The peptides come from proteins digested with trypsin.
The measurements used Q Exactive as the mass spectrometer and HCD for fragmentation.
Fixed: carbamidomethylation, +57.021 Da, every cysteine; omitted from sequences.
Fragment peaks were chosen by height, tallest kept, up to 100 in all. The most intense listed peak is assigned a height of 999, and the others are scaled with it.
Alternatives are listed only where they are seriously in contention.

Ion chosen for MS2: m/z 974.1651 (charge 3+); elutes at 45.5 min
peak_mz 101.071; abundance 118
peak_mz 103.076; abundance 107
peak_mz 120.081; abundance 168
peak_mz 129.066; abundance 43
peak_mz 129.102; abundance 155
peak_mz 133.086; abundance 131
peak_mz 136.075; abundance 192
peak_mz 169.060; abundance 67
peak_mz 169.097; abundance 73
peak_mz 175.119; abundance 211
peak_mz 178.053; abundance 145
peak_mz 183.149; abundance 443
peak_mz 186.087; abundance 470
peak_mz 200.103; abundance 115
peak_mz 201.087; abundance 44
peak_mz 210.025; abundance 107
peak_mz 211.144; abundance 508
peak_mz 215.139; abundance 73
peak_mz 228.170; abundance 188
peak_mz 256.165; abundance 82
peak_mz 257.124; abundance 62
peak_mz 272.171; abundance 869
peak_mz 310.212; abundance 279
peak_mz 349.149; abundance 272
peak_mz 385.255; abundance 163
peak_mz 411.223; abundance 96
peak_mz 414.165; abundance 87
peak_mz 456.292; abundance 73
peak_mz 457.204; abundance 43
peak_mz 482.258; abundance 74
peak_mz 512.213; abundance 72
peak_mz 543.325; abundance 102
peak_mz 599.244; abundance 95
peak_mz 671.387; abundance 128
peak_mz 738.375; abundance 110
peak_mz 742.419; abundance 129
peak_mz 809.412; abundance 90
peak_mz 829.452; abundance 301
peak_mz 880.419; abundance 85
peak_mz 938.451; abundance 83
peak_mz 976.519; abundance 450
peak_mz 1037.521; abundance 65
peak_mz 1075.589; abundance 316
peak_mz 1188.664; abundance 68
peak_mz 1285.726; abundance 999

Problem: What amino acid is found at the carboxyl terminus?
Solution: R, arginine.

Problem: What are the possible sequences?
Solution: GQYYSPALEAGAQAEVPIVFSAQSAIPR
Match confidence: 99%

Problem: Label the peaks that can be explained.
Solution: y1 = 175.12, y2 = 272.17, y3 = 385.26, y4 = 456.29, y5 = 543.33, y6 = 671.39, y7 = 742.42, y8 = 829.45, y9 = 976.52, y10 = 1075.59, y11 = 1188.66, y12 = 1285.73, b2 = 186.09, b3 = 349.15, b4 = 512.21, b5 = 599.24, b8 = 880.42, b2-NH3 = 169.06, internal AG = 129.07, internal PA = 169.10, internal PI-CO = 183.15, internal AQ = 200.10, internal EA = 201.09, internal PI = 211.14, internal GAQ = 257.12, internal VPI = 310.21, internal PALE = 411.22, internal YYS = 414.17, internal PALEA = 482.26, Imm-Q = 101.07, Imm-F = 120.08, Imm-Y = 136.08

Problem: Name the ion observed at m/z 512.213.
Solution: m/z 512.213 corresponds to b4, i.e. the first 4 residues (GQYY), charge 1+.